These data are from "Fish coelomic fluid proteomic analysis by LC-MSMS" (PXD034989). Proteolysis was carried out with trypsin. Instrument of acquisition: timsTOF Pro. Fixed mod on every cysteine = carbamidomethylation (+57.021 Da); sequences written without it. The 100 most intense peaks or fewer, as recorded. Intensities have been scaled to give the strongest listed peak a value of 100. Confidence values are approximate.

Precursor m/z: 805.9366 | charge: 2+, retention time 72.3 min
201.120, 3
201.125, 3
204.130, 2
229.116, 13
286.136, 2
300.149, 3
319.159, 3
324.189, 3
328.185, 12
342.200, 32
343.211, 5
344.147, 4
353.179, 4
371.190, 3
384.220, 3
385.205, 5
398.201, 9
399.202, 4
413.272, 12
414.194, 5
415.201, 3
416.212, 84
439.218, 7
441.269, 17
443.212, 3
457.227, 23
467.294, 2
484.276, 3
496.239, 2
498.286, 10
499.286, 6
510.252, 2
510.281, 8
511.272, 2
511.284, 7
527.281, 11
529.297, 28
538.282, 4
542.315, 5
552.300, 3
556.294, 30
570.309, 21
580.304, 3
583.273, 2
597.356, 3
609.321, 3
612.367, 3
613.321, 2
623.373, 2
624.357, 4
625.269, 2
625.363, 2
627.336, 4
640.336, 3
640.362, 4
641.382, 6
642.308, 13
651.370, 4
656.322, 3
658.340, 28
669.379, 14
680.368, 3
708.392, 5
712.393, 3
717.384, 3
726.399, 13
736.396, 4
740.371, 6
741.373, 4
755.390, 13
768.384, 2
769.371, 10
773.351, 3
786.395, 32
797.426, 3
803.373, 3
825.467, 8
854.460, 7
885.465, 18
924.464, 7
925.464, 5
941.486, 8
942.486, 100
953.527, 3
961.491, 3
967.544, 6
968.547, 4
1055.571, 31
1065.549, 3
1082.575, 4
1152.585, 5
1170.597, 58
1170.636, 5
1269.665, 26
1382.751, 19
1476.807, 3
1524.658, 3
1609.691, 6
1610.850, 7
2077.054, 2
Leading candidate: VELVDIGVQELPDGK
Confidence in the match: very strong
PTMs: none
Theoretical neutral mass: 1609.8563 Da
Matched intensity: 74%
Cleavages seen: 12 of 14
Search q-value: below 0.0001
Order not shown by the fragments: V1-E2, G14-K15
Ion assignments: y9 at 942.486, y4 at 416.212, y11 at 1170.597, y7 at 786.395, b3 at 342.200, y10 at 1055.571, b5 at 556.294, y6 at 658.340, y5 at 529.297, y12 at 1269.665, internal-ELVD at 457.227, y13 at 1382.751, y8 at 885.465, b4 at 441.269, b6 at 669.379, b2 at 229.116, b7 at 726.399, a4 at 413.272, internal-LVD at 328.185, y7-17 at 769.371, y4-18 at 398.201, b8 at 825.467, y9-18 at 924.464, p at 1610.850, a6 at 641.382, internal-VDIG at 385.205, y11-18 at 1152.585, b7-18 at 708.392, internal-GVQE at 414.194, y9-18+i at 925.464, b5-18 at 538.282, y4-18+i at 399.202, b10 at 1082.575, internal-QEL-18 at 353.179, b6-18 at 651.370, b9 at 953.527, y3 at 319.159, internal-QEL at 371.190, b10-17 at 1065.549, y6-18 at 640.336, b3-18 at 324.189, p-17(2+) at 797.426, internal-GVQE+i at 415.201, a2 at 201.125, y2 at 204.130, y7-18 at 768.384